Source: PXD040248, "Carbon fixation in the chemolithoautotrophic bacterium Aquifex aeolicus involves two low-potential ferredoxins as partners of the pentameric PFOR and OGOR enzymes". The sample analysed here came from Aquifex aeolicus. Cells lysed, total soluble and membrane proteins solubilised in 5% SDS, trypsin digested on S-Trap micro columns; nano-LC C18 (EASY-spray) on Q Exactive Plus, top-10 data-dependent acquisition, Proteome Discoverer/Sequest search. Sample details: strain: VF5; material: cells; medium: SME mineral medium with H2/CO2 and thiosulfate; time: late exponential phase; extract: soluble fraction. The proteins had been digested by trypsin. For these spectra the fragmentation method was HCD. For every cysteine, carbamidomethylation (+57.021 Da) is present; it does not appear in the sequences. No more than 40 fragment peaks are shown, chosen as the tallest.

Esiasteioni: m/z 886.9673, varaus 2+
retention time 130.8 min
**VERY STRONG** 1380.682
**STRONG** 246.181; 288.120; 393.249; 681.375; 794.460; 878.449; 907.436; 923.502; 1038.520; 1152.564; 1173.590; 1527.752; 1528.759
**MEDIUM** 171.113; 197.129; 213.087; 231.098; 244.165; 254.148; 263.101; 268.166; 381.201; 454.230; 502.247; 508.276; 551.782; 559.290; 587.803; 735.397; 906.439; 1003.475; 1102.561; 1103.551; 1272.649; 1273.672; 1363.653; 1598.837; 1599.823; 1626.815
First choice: RFYTLLEDNLDFVK
How sure: 99%
Calculated mass: 1771.9145 Da
Explained intensity: 58%
From protein: Adenylosuccinate synthetase (purA, O67321)
Residues: 153-166
Precursor neutral mass: 1771.920 Da
Stretches of unproven order: R1-L5
Explained peaks:
- 246.181: y2
- 393.249: y3
- 508.276: y4
- 735.397: y6
- 681.375: b5
- 794.460: b6
- 923.502: b7
- 1038.520: b8
- 1152.564: b9
- 1380.682: b11
- 1527.752: b12
- 1626.815: b13
- 1598.837: y13-H2O
- 1599.823: y13-NH3
- 1363.653: b11-NH3
- 878.449: parent-NH3²⁺
- 263.101: int(DF)
- 1528.759: b12 iso1